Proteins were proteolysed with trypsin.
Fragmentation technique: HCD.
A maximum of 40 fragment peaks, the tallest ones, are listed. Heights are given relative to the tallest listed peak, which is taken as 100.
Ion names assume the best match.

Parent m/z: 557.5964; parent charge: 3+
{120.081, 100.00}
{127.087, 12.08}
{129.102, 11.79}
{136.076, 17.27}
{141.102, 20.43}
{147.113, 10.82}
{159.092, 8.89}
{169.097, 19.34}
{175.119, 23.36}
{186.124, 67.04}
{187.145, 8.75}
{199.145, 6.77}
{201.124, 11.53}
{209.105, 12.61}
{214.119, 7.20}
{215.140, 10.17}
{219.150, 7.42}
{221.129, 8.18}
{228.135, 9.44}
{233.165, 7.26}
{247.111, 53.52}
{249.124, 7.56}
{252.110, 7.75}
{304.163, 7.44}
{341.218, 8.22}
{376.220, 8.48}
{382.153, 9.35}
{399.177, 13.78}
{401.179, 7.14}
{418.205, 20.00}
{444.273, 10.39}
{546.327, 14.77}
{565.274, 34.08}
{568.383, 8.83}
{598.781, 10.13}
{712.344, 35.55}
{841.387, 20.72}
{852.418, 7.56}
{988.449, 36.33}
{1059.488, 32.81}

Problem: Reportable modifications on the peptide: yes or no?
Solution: No reportable modification.

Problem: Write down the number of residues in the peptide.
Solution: Residue count: 13.

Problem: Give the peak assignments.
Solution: y1+ +R = 175.119, y2+ +E = 304.163, y3+ +N = 418.205, y4+ +F = 565.274, y5+ +F = 712.344, y6+ +E = 841.387, y7+ +F = 988.449, y8+ +A = 1059.488, y9++ +H = 598.781, b2+ +NV = 214.119, y3-NH3+ = 401.179, a2+ = 186.124, HA internal = 209.105, NH internal = 252.110, FNH internal = 399.177, imm. F = 120.081

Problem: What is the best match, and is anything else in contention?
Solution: NVFNHAFEFFNER [high]

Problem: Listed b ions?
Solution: b2.

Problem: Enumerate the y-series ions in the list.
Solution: y1, y2, y3, y4, y5, y6, y7, y8 and y9.

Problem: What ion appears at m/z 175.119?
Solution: The ion observed at m/z 175.119 is y1+. It represents the last residue (R), charge 1+.

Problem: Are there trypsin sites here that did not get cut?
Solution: The peptide contains none.